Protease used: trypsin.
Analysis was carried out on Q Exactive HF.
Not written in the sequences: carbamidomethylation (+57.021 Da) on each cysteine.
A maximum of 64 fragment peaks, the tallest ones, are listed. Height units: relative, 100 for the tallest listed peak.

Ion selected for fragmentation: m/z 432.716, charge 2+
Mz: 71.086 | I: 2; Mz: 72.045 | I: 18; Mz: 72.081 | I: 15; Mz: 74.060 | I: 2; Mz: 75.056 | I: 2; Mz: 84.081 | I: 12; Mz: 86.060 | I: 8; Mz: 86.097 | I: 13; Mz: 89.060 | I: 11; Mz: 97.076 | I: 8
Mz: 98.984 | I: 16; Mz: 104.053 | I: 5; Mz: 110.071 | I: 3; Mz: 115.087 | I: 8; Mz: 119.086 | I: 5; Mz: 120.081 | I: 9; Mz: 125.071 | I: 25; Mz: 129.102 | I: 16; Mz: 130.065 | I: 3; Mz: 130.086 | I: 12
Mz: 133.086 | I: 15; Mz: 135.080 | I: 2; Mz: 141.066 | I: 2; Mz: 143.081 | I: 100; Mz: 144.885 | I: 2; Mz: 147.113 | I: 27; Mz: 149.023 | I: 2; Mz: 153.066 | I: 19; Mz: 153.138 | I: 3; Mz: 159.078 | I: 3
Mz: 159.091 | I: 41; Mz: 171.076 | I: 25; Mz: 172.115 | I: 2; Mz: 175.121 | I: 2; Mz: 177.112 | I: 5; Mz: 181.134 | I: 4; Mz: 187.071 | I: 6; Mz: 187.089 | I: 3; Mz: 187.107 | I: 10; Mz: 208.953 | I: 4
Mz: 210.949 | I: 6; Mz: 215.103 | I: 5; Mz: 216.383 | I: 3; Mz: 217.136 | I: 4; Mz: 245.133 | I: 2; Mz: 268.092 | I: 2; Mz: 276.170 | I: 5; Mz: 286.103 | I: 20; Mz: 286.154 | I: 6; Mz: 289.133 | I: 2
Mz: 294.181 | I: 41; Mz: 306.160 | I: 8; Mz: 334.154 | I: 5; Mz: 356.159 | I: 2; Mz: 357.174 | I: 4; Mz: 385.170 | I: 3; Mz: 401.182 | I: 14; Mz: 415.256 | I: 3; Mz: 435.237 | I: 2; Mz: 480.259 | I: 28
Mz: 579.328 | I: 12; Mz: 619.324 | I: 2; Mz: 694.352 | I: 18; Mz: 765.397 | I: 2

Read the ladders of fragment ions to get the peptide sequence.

A neutral mass of 863.417 Da follows from the precursor at m/z 432.716 with charge 2+.

y series, read from the C-terminus, beginning at water plus a proton (19.018):
y1 147.113: +128.095 = K
y2 294.181: +147.068 = F
y3 480.259: +186.078 = W
y4 579.328: +99.069 = V
y5 694.352: +115.024 = D
y6 765.397: +71.045 = A
How far from the last y ion to MH+? 99.03 = G with the terminal +42.01

b ladder, starting at 1.007 for a proton, read from the N-terminus:
b? 171.076: +170.069 = unidentified residues
b? 286.103: +115.027 = D
b? 385.170: +99.067 = V
Mass difference, last b ion to MH+ minus H2O: 461.24 = unidentified residues

The matched sequence, [+42.0106]-GADVWFK, has a theoretical mass of 863.418 Da.

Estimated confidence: 0.85
Ions assigned:
a1 72.045
V immonium 72.081
K-NH3 immonium 84.081
F immonium 120.081
y1-H2O 129.102
y1-NH3 130.086
a2 143.081
y1 147.113
b2-H2O 153.066
int AD-CO 159.078
W immonium 159.091
b2 171.076
int AD 187.071
int DV-CO 187.107
int DV 215.103
b3-H2O 268.092
y2-H2O 276.170
b3 286.103
int VW 286.154
y2 294.181
int WF-CO 306.160
int WF 334.154
a4 357.174
b4 385.170
int DVW 401.182
y3 480.259
y4 579.328
y5 694.352
y6 765.397